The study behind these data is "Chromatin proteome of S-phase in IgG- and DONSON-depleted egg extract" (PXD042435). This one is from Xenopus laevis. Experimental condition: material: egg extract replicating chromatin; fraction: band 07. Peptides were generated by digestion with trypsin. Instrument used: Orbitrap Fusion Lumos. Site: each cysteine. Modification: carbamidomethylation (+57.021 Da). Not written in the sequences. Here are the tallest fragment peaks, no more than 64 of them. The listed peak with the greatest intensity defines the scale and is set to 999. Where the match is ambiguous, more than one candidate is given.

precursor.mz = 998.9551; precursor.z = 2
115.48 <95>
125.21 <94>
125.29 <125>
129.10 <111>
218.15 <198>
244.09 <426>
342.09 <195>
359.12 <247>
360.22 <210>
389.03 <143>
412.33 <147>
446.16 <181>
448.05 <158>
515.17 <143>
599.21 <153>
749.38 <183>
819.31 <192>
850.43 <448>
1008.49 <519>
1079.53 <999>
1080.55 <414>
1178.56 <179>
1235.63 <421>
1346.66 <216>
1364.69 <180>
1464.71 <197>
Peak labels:
  218.15 y2 +AK
  360.22 y4 +AA
  749.38 y9
  850.43 y10 +T
  1008.49 y12 +SA
  1079.53 y13 +A
  1235.63 y15 +GV
  1464.71 y17 +TQ
  244.09 b2 +NE
  359.12 b3 +D
  446.16 b4 +S
  819.31 b8
  129.10 y1-H2O
  1346.66 y16-NH3
  342.09 b3-NH3
  515.17 b5-H2O
Proposed sequence: NEDSSTQGVASATGSSSAAAAK
Probability correct: 99%
Other contenders: none
Mods: none
Elemental formula: C77H129N25O37
Calculated monoisotopic mass: 1995.8981 Da
Mass error: -1.2 ppm
Intensity explained: 74%
Cleavages seen: 12 of 21
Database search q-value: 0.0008
Neutral mass: 1995.896 Da
Order not shown by the fragments: N1-E2, T6-Q7, S11-A12, G14-A18, A21-K22